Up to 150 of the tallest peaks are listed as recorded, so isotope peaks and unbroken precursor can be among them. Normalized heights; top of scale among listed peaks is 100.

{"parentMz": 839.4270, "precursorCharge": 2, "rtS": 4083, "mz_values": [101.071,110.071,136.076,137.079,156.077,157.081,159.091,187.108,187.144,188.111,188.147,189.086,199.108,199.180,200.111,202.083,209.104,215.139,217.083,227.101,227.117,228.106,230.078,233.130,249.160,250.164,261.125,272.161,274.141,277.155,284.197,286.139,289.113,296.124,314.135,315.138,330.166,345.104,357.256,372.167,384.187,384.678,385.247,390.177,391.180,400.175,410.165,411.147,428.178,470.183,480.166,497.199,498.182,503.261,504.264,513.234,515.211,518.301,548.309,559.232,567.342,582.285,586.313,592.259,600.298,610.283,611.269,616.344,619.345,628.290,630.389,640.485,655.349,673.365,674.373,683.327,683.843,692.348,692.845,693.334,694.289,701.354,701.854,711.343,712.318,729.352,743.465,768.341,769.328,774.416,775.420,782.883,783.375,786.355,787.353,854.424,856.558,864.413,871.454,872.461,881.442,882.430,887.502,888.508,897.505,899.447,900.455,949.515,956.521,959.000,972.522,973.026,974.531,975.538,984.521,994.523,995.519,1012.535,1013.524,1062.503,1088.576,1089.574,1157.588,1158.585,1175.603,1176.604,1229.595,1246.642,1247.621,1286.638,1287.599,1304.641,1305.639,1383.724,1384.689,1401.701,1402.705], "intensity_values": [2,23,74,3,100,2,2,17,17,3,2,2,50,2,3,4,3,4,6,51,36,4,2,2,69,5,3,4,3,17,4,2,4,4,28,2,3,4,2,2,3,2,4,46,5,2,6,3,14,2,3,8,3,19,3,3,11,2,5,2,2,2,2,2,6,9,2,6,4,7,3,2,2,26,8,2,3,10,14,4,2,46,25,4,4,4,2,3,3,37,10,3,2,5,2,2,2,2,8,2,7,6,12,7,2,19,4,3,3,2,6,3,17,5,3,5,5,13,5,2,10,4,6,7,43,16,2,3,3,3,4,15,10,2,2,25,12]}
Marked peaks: H immonium (110.071) | Y immonium (136.076) | Y immonium+i (137.079) | y1 (156.077) | y1+i (157.081) | int LT-CO (187.144) | int LT-CO+i (188.147) | int ES-CO (189.086) | int PE-CO (199.108) | int PE-CO+i (200.111) | int SN (202.083) | y2-H2O (209.104) | int LT (215.139) | int ES (217.083) | int PE (227.101) | y2 (227.117) | int PE+i (228.106) | int YP-CO (233.130) | a2 (249.160) | a2+i (250.164) | int YP (261.125) | int LTG (272.161) | b2 (277.155) | int GLI (284.197) | int SNS (289.113) | int PES-H2O (296.124) | int PES (314.135) | int PES+i (315.138) | y3-H2O (372.167) | int LTGL (385.247) | y3 (390.177) | y3+i (391.180) | int PESN (428.178) | y4 (503.261) | y4+i (504.264) | int PESNS (515.211) | y5 (616.344) | int PESNSL (628.290) | y6 (673.365) | y6+i (674.373) | y13-H2O(2+) (692.348) | y13-NH3(2+) (692.845) | y13(2+) (701.354) | y13(2+)+i (701.854) | y7 (774.416) | y7+i (775.420) | y14(2+) (782.883) | y8 (887.502) | y8+i (888.508) | y9-H2O (956.521) | y9 (974.531) | y9+i (975.538) | b10 (1062.503) | y10 (1088.576) | y10+i (1089.574) | b11-H2O (1157.588) | b11-H2O+i (1158.585) | b11 (1175.603) | b11+i (1176.604) | y12-H2O (1286.638) | y12 (1304.641) | y12+i (1305.639) | y13-NH3 (1384.689) | y13 (1401.701) | y13+i (1402.705)
Possible identities: {"LYPESNSLTGLIYAH": "99%"}
PTMs: none
Precursor mass error: -0.9 ppm
Intensity explained: 79%
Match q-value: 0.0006
Species: Plasmodium falciparum
Measured neutral mass: 1676.839 Da
Specificity: one end was not made by the enzyme
Order not shown by the fragments: E4-S5

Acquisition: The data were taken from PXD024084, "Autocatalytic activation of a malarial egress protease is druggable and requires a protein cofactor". Organism(s): Plasmodium falciparum 3D7. The protease here was trypsin. Data were collected with HCD fragmentation on Orbitrap Fusion Lumos.